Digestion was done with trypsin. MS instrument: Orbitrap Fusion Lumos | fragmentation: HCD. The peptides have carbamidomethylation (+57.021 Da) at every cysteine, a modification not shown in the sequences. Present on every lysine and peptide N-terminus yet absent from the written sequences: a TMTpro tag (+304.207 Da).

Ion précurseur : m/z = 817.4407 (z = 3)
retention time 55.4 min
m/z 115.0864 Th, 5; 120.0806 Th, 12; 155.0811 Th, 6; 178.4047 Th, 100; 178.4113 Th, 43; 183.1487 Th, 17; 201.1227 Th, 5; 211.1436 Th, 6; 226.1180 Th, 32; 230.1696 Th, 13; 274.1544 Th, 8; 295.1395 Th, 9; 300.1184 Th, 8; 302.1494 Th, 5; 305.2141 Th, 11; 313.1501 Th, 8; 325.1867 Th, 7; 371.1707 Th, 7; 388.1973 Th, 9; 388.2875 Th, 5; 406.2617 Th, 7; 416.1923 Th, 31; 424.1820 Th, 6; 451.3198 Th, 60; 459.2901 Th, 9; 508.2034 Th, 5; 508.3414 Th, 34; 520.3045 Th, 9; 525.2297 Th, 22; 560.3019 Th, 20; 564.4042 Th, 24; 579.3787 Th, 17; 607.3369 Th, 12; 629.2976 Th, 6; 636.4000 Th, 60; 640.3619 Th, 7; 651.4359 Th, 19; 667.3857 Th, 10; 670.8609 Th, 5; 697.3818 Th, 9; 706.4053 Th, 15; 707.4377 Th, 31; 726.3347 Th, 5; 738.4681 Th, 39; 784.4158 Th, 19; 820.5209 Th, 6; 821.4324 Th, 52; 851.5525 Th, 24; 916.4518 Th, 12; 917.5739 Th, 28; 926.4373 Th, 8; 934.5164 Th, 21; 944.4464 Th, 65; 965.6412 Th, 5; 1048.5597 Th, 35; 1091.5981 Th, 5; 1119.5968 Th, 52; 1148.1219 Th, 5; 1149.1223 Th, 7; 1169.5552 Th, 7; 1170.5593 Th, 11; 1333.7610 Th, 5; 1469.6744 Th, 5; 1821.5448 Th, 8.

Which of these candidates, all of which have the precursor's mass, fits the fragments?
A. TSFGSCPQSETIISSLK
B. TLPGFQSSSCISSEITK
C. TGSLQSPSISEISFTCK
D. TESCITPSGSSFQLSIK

TSFGSCPQSETIISSLK, option A. Matched b and y fragment ions: 11 for A, 2 for B, 2 for C and 4 for D.

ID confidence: 0.99
Assigned peaks: 944.45 -> b6, 451.32 -> y1, 738.47 -> y4, 851.55 -> y5, 564.40 -> y2, 651.44 -> y3, 784.42 -> b5, 120.08 -> F immonium, 916.45 -> a6, 305.21 -> whole tag, 697.38 -> b4, 295.14 -> internal PQS-H2O, 313.15 -> internal PQS, 926.44 -> b6-H2O, 406.26 -> b1, 640.36 -> b3, 1169.56 -> b8